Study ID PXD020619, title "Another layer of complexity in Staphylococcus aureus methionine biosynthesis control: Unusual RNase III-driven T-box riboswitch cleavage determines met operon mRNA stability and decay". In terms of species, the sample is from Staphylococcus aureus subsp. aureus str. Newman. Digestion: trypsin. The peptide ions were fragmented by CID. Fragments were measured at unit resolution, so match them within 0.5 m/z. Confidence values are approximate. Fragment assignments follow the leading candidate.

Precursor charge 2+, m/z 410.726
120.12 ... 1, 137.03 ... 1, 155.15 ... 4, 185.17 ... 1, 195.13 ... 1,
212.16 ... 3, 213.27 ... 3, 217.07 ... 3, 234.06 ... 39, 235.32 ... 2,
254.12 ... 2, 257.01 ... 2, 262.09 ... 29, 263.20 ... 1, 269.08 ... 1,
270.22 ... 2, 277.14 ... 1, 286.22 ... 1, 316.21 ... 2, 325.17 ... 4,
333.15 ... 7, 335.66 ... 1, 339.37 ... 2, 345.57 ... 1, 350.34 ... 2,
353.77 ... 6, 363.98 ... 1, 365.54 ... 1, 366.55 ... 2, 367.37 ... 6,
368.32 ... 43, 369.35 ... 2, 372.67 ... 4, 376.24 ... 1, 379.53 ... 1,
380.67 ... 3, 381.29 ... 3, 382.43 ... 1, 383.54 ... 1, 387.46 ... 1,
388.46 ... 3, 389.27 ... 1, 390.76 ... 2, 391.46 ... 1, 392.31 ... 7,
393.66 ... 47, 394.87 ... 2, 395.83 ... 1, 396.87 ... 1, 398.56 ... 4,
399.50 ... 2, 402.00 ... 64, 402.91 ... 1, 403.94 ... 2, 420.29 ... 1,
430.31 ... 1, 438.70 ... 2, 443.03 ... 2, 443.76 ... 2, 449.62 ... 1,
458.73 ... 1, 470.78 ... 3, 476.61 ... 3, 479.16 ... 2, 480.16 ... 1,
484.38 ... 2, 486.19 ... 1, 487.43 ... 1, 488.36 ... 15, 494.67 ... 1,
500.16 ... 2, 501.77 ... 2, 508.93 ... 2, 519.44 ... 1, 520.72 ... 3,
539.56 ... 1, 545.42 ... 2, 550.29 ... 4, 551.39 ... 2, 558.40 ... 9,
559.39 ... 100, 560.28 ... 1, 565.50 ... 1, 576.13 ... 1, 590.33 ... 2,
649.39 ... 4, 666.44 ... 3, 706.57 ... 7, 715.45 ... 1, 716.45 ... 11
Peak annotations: 559.39 [y5] | 402.00 [p-H2O^2] | 234.06 [a2] | 262.09 [b2] | 488.36 [y4] | 333.15 [b3] | 706.57 [y6] | 353.77 [y6^2] | 325.17 [y3] | 550.29 [b5-NH3] | 649.39 [b6-NH3] | 155.15 [y1] | 666.44 [b6] | 479.16 [b4-NH3] | 560.28 [y5+i]
Best hit: NFAYAVK[Label:13C(6)15N(2)] 99%
Mods: a heavy SILAC label on K7; Calculated mass: 819.4370 Da; Cleavages seen: 5 of 6; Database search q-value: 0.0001; Species: Staphylococcus aureus; Order not shown by the fragments: A5-V6